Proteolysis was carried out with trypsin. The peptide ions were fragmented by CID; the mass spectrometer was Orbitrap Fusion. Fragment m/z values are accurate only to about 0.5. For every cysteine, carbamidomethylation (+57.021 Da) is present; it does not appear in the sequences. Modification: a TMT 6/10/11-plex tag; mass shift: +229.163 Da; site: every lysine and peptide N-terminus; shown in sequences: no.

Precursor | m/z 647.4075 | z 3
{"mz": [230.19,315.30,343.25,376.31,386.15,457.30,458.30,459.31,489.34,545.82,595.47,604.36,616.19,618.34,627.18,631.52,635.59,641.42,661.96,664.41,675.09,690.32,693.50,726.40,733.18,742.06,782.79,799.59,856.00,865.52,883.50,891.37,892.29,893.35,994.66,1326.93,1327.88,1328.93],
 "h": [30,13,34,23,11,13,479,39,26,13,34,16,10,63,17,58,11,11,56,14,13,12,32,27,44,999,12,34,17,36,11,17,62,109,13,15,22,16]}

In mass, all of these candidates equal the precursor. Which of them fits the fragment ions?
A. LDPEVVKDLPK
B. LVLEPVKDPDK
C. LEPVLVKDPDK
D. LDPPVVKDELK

The answer is D. b and y ions matched in the spectrum: 7 for A, 5 for B, 4 for C and 15 for D.

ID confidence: confident
Marked peaks:
376.31: y(1)
489.34: y(2)
618.34: y(3)
693.50: y(8)^2
742.06: y(9)^2
799.59: y(10)^2
343.25: b(1)
458.30: b(2)
661.96: b(8)^2
726.40: b(9)^2
733.18: y(9)-H2O^2
459.31: b(2)+i